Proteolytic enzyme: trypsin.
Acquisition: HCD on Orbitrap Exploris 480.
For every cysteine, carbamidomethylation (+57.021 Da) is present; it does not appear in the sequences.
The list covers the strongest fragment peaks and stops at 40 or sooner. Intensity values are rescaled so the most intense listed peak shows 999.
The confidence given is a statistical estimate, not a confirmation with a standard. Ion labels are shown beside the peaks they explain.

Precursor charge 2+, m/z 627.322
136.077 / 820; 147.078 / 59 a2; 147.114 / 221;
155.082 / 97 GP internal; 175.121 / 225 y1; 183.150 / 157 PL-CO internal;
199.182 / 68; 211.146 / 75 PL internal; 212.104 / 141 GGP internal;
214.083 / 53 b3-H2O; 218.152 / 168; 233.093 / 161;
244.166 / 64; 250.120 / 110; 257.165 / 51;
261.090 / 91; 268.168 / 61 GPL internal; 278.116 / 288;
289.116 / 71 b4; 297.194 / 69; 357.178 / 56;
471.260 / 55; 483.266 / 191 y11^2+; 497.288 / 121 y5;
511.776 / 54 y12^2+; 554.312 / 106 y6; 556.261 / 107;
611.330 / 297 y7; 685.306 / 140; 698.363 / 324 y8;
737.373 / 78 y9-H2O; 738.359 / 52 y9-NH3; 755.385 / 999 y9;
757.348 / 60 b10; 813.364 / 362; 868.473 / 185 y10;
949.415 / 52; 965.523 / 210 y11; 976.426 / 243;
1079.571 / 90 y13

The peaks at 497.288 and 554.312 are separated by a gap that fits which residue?
The two peaks differ by 57.024; this matches glycine (G), residue mass 57.021.

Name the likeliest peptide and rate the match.
SSGGPLGSGGPGPAR
Confidence: 0.99

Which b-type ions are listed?
b4 and b10.

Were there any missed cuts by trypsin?
Missed sites: 0.

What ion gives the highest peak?
The m/z 755.385 peak is y9, meaning the last 9 residues (GSGGPGPAR), charge 1+.

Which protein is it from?
Splicing factor proline-and glutamine-rich (SFPQ, Q0ZAL3), residues 205 to 219.